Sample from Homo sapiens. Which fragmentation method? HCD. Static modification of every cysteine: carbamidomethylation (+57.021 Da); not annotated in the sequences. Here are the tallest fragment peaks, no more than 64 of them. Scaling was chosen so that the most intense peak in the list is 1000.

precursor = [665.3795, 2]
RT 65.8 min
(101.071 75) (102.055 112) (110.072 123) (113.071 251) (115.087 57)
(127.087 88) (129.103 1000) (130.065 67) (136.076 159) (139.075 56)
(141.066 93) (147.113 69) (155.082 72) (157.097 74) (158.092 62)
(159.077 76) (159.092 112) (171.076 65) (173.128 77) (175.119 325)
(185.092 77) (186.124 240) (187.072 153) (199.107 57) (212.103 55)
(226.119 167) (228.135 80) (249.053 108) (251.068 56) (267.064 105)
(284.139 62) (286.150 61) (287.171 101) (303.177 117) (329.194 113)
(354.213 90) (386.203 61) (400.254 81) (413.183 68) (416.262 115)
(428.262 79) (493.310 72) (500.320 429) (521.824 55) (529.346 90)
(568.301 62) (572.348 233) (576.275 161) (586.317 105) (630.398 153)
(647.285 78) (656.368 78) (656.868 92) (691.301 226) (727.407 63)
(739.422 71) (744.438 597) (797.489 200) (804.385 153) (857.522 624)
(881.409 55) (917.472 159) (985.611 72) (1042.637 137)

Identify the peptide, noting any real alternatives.
1. ADTGKLNTLLQR [99%]

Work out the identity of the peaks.
857.522 y7 | 744.438 y6 | 175.119 y1 | 572.348 y10²⁺ | 187.072 b2 | 630.398 y5 | 1042.637 y9 | 303.177 y2 | 416.262 y3 | 586.317 b6 | 287.171 internal-TGK | 656.868 precursor-NH3²⁺ | 529.346 y4 | 400.254 internal-TGKL | 656.368 precursor-H2O²⁺ | 159.077 a2 | 101.071 Q immonium | 985.611 y8 | 493.310 y8²⁺ | 727.407 y6-NH3 | 158.092 y1-NH3 | 286.150 y2-NH3 | 521.824 y9²⁺

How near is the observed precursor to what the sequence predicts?
With a calculated m/z of 665.3779, the error comes to +2.4 ppm.